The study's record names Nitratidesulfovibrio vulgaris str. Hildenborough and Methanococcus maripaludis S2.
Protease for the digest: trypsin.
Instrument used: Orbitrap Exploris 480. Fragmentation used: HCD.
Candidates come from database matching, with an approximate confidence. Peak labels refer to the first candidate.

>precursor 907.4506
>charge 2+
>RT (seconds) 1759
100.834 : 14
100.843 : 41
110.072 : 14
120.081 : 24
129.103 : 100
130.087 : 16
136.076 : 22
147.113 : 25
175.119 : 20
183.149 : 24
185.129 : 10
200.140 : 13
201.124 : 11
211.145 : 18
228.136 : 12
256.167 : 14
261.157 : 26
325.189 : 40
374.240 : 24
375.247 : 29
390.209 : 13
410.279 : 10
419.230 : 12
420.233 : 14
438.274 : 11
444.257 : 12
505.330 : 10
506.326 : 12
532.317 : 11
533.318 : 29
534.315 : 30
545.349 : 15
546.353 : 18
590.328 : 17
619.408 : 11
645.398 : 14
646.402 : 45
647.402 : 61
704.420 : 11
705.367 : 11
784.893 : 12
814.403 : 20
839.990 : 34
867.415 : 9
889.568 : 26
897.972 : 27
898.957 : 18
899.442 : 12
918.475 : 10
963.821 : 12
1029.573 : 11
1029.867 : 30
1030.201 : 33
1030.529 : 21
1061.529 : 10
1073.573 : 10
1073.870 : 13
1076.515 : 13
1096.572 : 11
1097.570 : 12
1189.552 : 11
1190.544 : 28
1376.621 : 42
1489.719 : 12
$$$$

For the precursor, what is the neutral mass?
Subtract 1.00728 from the m/z and multiply the result by 2: 1812.887 Da.

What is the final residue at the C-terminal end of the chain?
R, arginine.

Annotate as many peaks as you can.
ion	m/z
y1	175.12
y3	390.21
y5	590.33
y9	1076.52
y10	1190.54
y11	1376.62
y12	1489.72
b2	211.15
b3	325.19
b4	438.27
a2	183.15
a4	410.28

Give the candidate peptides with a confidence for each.
- PINIWNDQQDSLSQR, very strong

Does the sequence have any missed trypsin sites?
The peptide contains none.

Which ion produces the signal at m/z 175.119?
The ion at m/z 175.119 is y1, corresponding to the last residue (R), charge 1+.

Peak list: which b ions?
b2, b3 and b4.